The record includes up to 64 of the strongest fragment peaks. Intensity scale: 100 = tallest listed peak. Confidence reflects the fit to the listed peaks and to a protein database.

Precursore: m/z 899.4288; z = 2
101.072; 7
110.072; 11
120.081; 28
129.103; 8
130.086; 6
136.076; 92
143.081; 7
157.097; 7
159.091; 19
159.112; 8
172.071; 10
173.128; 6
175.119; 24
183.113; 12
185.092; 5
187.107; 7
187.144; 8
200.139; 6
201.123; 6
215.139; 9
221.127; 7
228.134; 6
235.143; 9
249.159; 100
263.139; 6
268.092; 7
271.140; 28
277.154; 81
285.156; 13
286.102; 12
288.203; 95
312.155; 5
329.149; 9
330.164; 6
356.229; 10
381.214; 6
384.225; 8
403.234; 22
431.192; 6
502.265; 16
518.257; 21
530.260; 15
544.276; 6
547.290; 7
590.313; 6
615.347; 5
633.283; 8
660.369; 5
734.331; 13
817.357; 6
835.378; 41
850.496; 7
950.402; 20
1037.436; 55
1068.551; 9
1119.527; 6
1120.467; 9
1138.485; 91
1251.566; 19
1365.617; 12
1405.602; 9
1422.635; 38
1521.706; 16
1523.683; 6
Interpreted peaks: 129.103 [int VG-CO], 136.076 [immonium Y], 157.097 [int VG], 172.071 [int GN], 175.119 [y1], 187.144 [int LT-CO], 200.139 [int NL-CO], 215.139 [int LT], 228.134 [int NL], 235.143 [int YV-CO], 249.159 [a2], 263.139 [int YV], 271.140 [int VGN], 277.154 [b2], 285.156 [int GNL], 288.203 [y2], 384.225 [int VGNL], 403.234 [y3], 518.257 [y4], 530.260 [b5-NH3], 547.290 [b5], 633.283 [y5], 660.369 [b6], 734.331 [y6], 835.378 [y7], 950.402 [y8], 1037.436 [y9], 1120.467 [y10-H2O], 1138.485 [y10], 1251.566 [y11], 1365.617 [y12], 1405.602 [y13-NH3], 1422.635 [y13], 1521.706 [y14]
Match: LYVGNLTSDTTDDDLR
Match confidence: near certain
Other possibilities: none
PTMs: none
Elemental formula: C75H120N20O31
Theoretical neutral mass: 1796.8428 Da
Precursor error: +0.1 ppm
Intensity explained: 78%

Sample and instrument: Origin (species): Drosophila melanogaster. Proteins were digested with trypsin. Spectra were acquired by HCD fragmentation; the instrument was Q Exactive.